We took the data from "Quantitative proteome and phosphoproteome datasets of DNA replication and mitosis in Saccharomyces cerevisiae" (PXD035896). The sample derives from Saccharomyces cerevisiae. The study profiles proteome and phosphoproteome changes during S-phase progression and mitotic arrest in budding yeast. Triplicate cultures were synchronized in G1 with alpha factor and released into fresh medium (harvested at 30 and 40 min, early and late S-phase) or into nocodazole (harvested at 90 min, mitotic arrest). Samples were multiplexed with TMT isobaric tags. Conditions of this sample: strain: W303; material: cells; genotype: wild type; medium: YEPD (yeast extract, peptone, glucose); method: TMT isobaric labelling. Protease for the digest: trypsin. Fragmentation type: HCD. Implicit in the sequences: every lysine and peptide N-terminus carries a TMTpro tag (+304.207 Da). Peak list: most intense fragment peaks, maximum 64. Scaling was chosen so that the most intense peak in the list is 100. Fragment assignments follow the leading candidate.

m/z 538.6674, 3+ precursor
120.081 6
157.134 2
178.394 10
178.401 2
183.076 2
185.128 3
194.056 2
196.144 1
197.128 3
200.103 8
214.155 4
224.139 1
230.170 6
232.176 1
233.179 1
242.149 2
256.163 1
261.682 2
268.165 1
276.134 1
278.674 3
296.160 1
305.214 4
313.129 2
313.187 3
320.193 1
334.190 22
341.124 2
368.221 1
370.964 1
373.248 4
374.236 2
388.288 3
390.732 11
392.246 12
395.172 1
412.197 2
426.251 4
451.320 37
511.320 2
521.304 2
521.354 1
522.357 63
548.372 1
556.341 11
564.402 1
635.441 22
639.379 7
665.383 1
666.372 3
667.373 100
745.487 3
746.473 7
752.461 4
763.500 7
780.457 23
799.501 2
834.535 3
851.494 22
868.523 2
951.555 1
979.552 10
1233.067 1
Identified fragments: y1 +K at 451.320, y2 +A at 522.357, y2 2+ at 261.682, y3 +L at 635.441, y4 +Q at 763.500, y5 +A at 834.535, b1 +S at 392.246, b3 +FQ at 667.373, b4 +I at 780.457, b5 +A at 851.494, b6 +Q at 979.552, y4-H2O at 745.487, y4-NH3 at 746.473, b2-H2O at 521.304, a2 at 511.320, a3 at 639.379, a4 at 752.461, a6 at 951.555, int IA-CO at 157.134, int IA at 185.128, int AQ at 200.103, int QI-CO at 214.155, int QI at 242.149, int FQ at 276.134, int QIA at 313.187, imm. F at 120.081, tag ion at 305.214
Shortlist: {"SFQIAQLAK": 0.99}
PTMs: only the fixed ones
Theoretical neutral mass: 1612.9798 Da
Matched intensity: 75%
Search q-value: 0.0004
Organism: Saccharomyces cerevisiae
Order taken from the database: F2-Q3